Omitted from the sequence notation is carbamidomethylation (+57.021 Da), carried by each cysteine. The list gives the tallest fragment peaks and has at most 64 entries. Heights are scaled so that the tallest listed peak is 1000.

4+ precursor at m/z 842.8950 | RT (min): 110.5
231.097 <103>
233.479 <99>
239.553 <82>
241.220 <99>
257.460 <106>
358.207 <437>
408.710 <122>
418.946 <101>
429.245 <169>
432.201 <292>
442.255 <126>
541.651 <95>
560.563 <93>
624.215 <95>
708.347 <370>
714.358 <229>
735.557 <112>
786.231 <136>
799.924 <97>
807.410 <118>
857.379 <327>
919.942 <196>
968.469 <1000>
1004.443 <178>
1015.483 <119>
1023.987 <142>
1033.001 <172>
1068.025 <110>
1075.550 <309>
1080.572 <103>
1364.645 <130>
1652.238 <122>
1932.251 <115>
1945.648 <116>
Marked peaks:
ion	m/z
internal TE	231.097
y3	432.201
y5	708.347
y6	807.410
b7	857.379
y15^2	919.942
y16^2	968.469
b8	1004.443
y17-NH3^2	1023.987
y18^2	1068.025
y11	1364.645
Candidates, best first:
1. LDHNTEFFTEAQPFNGRPNSMQVYIPCR | 0.90
PTMs: only the fixed ones | Molecular formula: C148H218N42O45S2 | Precursor mass error: +0.2 ppm | Bonds covered: 9 of 27 | Protein's organism: Sparus aurata | Neutral mass: 3367.551 Da | Residues whose order the peaks leave open: L1-F7, T9-E10, A11-Q12, F14-R17, P18-Q22, Y24-I25, P26-R28

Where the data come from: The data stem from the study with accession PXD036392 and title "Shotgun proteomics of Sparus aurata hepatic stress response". The sample was taken from Sparus aurata. Recorded for this sample: material: liver; trial: net handling; time: 45 days. Cleavage enzyme: trypsin. Measured on Q Exactive.